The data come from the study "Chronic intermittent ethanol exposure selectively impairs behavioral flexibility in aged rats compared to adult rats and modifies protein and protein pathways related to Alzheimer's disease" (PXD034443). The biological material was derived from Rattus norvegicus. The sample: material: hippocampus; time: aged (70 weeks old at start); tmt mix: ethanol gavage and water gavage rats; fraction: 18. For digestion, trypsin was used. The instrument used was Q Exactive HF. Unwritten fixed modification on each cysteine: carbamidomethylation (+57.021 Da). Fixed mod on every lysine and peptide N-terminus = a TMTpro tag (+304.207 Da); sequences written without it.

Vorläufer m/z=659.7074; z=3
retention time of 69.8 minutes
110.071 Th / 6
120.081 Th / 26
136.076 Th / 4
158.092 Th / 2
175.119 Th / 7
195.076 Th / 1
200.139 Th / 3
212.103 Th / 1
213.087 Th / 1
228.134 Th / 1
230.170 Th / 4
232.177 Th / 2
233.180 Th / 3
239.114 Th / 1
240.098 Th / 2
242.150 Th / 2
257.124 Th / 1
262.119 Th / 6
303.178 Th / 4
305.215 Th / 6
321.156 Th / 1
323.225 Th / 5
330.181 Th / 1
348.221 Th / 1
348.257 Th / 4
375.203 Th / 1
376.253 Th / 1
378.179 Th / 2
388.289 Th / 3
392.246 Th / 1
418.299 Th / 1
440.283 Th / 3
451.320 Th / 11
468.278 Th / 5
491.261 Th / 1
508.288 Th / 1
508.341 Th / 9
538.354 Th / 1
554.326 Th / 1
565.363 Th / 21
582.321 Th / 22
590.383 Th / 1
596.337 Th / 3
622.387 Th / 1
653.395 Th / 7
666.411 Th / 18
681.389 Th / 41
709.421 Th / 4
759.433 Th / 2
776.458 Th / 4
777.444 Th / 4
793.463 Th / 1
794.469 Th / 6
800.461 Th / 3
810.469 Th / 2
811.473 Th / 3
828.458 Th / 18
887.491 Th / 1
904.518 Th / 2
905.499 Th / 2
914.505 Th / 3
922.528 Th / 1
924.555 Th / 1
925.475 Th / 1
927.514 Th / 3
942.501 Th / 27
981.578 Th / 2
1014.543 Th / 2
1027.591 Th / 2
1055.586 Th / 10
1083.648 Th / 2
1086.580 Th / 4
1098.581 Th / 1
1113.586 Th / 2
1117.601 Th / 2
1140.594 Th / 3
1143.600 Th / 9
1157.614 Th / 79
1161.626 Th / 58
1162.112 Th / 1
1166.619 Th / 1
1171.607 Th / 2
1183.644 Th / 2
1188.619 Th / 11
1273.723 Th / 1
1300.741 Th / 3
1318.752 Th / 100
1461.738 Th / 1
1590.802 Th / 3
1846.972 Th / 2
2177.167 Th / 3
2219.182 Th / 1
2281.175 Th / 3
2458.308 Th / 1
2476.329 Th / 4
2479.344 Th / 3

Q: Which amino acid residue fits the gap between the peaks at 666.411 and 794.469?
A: The interval measures 128.058 and matches glutamine (Q), residue mass 128.059.

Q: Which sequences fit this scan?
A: {"YNVFNLQQTGGK": 0.99}

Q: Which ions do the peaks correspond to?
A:
ion	m/z
imm F	120.081
imm Y	136.076
intact tag	305.215
FNL internal	375.203
a1	440.283
y1	451.320
b1	468.278
y2	508.341
a2	554.326
y3	565.363
b2	582.321
a3	653.395
y4	666.411
b3	681.389
y5-18	776.458
y5-17	777.444
y5	794.469
a4	800.461
b4	828.458
y6-18	904.518
y6-17	905.499
a5	914.505
y6	922.528
b5-17	925.475
b5	942.501
a6	1027.591
b6	1055.586
b7-17	1166.619
b7	1183.644

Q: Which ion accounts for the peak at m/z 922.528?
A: The peak at m/z 922.528 is y6: the last 6 residues (QQTGGK), charge 1+.

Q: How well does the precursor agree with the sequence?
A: m/z calculated: 659.7065. Resulting error: +1.4 ppm.